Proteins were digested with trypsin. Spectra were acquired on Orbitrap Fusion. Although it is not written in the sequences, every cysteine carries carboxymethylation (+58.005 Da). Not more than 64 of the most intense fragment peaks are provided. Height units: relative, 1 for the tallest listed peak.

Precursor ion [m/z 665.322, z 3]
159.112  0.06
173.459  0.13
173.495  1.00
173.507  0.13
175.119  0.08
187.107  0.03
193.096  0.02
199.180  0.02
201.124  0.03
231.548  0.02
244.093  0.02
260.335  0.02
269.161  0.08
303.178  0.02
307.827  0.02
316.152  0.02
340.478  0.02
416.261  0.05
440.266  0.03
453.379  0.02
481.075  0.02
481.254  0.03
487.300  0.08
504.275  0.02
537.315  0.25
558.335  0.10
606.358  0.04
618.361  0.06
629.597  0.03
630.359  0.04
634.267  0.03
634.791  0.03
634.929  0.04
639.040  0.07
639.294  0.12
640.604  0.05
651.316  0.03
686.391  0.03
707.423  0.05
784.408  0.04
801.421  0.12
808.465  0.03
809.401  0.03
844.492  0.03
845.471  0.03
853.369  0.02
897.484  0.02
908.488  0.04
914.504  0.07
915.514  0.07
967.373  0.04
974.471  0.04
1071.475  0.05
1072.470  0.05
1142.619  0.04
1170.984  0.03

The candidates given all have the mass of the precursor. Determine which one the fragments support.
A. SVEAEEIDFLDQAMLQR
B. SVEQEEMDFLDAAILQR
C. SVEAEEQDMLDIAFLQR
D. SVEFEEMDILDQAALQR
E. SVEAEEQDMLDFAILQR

D, i.e. SVEFEEMDILDQAALQR. The number of matched b and y ions is 5 for A, 5 for B, 5 for C, 12 for D and 5 for E.

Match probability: 0.99
Ions assigned: y7 at 801.421, y5 at 558.335, y1 at 175.119, y4 at 487.300, y8 13C at 915.514, y8 at 914.504, a2 at 159.112, y3 at 416.261, b8 at 967.373, y10 at 1142.619, y6 at 686.391, b2 at 187.107, y8-NH3 at 897.484, b3 at 316.152, y2 at 303.178